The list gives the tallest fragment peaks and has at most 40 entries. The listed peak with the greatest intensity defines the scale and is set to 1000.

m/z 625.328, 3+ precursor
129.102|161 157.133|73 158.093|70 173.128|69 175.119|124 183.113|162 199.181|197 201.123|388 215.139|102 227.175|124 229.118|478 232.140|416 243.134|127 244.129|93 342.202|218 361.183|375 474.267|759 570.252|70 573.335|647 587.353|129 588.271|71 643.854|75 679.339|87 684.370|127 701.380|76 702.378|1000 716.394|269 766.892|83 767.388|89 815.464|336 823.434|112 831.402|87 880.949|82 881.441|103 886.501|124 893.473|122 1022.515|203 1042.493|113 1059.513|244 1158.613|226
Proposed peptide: LDLMDKGTNALEVLEGR
Match probability: 99%
Molecular formula: C79H136N22O28S | Calculated monoisotopic mass: 1872.9615 Da | Intensity explained: 77% | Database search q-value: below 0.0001 | Residues the ladder does not order: M4-D5, G7-N9
Assigned peaks:
  158.09 y1-NH3+
  175.12 y1+
  201.12 a2+
  215.14 int(LE-CO)
  229.12 b2+
  232.14 y2+
  243.13 int(LE)
  244.13 int(DK)
  342.20 b3+
  361.18 y3+
  474.27 y4+
  573.34 y5+
  588.27 b5+
  643.85 y12++
  684.37 y6-H2O+
  702.38 y6+
  766.89 y14++
  767.39 y14++ isotope
  815.46 y7+
  823.43 y15++
  880.95 y16++
  886.50 y8+
  1042.49 b10-NH3+
  1059.51 b10+
  1158.61 y11+

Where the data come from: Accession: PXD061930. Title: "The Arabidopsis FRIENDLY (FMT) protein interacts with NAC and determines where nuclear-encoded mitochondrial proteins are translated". The sample originates from Arabidopsis thaliana. Recorded for this sample: material: seedlings; time: 8 days growth, 6 h biotin labelling; medium: liquid medium; extract: streptavidin-purified biotinylated proteins, on-bead trypsin digest. The digestion used trypsin. MS/MS acquired on Q Exactive Plus.